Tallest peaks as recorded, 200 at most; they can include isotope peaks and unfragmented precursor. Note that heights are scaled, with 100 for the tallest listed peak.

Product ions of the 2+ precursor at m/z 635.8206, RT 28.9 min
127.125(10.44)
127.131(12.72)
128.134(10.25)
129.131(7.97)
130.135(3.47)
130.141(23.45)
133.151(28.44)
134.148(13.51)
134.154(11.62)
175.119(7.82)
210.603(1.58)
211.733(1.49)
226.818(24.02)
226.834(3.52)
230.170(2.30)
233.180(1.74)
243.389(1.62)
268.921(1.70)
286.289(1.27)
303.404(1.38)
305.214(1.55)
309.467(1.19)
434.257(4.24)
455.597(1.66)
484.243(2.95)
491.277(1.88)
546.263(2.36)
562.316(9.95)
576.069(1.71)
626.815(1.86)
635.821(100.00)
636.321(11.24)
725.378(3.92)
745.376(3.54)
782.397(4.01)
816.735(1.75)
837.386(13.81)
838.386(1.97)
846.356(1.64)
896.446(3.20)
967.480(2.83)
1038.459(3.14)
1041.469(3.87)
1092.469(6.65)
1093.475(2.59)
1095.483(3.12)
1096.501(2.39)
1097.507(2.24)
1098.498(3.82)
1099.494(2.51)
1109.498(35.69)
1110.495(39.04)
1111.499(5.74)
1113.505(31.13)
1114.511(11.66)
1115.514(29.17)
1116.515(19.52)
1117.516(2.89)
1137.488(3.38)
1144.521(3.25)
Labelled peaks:
y1 +R 175.119
y5 546.263
y8 +GAY 837.386
b1 +(+304.21)-E 434.257
b2 +G 491.277
b3 +A 562.316
b4 +Y 725.378
b5 +G 782.397
b6 +N 896.446
b7 +A 967.480
parent-H2O^2 626.815
parent^2 635.821
tag ion 305.214
reporter 127.125
reporter 127.131
reporter 128.134
reporter 129.131
reporter 130.135
reporter 130.141
reporter 133.151
reporter 134.148
reporter 134.154
parent^2 M+1 636.321
y8 M+1 838.386
Best hit: (+304.21)-EGAYGNAER - 99%
Mods: a TMTpro tag on the N-terminus
Calculated monoisotopic mass: 1269.6274 Da
Intensity explained: 52%
Neutral mass: 1269.627 Da
Residues whose order the peaks leave open: none

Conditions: Enzyme used for proteolysis: trypsin. Instrument | Orbitrap Fusion Lumos.